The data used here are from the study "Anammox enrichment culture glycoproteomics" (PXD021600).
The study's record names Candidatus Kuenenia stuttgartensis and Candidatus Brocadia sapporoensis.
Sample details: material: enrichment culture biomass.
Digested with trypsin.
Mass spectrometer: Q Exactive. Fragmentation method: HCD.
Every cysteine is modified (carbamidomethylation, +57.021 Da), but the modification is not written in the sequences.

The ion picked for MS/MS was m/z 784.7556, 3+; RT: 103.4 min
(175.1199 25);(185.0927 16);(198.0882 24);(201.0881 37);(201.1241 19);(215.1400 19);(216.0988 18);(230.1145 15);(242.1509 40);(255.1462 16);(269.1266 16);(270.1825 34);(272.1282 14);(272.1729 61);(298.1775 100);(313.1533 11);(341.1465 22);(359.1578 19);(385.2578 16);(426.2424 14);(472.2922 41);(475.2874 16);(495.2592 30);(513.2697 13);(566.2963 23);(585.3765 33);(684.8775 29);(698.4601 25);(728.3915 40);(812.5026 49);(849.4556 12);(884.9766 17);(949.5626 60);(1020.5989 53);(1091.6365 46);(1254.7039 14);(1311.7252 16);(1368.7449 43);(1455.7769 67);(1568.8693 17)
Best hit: [Formyl]-GVIQSAAELSGGYAAHNLLSLPR
Reliability: probable, 90%
Lower-ranked matches: -
Chemical formula: C103H166N30O33; Calculated mass: 2351.2234 Da; Error: +9.2 ppm; Protein match: Nitrite oxidoreductase subunit C (nrxC, Q1PZD4); Protein positions: 207-229; Species: Kuenenia stuttgartiensis; Precursor neutral mass: 2351.245 Da
Fragment assignments:
y1	175.1199
b2	185.0927
int. QS-H2O	198.0882
int. AE	201.0881
int. LS	201.1241
int. QS	216.0988
int. SAA	230.1145
int. IQ	242.1509
y2-NH3	255.1462
a3	270.1825
int. AAE	272.1282
y2	272.1729
b3	298.1775
int. SAAE	359.1578
y3	385.2578
y4	472.2922
y8^2	475.2874
b5-H2O	495.2592
b5	513.2697
b6-H2O	566.2963
y5	585.3765
y13^2	684.8775
y6	698.4601
y14^2	728.3915
y7	812.5026
y16^2	849.4556
y17^2	884.9766
y8	949.5626
y9	1020.5989
y10	1091.6365
y11	1254.7039
y12	1311.7252
y13	1368.7449
y14	1455.7769
y15	1568.8693